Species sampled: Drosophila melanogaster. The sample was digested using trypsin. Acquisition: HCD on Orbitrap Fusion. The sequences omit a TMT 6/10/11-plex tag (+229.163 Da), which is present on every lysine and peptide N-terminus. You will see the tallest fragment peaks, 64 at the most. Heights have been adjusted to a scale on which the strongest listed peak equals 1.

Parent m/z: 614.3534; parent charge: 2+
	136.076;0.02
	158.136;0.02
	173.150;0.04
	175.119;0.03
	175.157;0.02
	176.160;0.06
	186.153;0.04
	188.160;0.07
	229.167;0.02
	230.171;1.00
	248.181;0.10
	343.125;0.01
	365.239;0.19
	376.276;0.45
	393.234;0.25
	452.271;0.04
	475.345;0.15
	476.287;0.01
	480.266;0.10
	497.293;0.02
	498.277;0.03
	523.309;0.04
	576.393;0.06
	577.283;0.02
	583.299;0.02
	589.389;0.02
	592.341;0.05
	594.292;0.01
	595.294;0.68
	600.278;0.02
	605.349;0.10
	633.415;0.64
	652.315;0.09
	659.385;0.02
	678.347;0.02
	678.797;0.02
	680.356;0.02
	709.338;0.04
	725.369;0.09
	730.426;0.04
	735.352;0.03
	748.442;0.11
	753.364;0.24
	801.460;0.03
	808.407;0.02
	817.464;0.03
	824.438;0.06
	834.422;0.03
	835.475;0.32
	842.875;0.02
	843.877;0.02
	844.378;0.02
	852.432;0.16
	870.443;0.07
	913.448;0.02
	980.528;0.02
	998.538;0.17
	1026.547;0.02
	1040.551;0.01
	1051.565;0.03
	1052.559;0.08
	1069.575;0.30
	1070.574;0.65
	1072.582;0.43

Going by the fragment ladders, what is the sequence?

Given a precursor m/z of 614.3534 and a charge of 2+, the neutral mass equals 1226.692 Da.

From the C-terminus, the y series, with water plus one proton (19.018) as its origin:
y1 376.276: +357.258 = K(+229.16)
y2 475.345: +99.069 = V
y3 576.393: +101.048 = T
y4 633.415: +57.022 = G
y5 748.442: +115.027 = D
y6 835.475: +87.033 = S
Intact peptide (MH+) less the final y ion: 392.22 = Y with the terminal +229.16

b series, reading in from the N-terminus, initial value a proton (1.007):
b1 393.234: +392.227 = Y with the terminal +229.16
b2 480.266: +87.032 = S
b3 595.294: +115.028 = D
b4 652.315: +57.021 = G
b5 753.364: +101.049 = T
b6 852.432: +99.068 = V
Final b -> MH+ less water: 357.26 = K(+229.16)

Record: peptide YSDGTVK, matched; mass 1226.691 Da, calculated.

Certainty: 99%
Fragment annotation: 230.171: tag ion, 595.294: b3, 633.415: y4, 376.276: y1, 835.475: y6, 393.234: b1, 753.364: b5, 365.239: a1, 852.432: b6, 475.345: y2, 748.442: y5, 480.266: b2, 605.349: prec-18^2+, 725.369: a5, 652.315: b4, 576.393: y3, 824.438: a6, 452.271: a2, 730.426: y5-18, 834.422: b6-18, 735.352: b5-18, 817.464: y6-18, 577.283: b3-18, 136.076: imm Y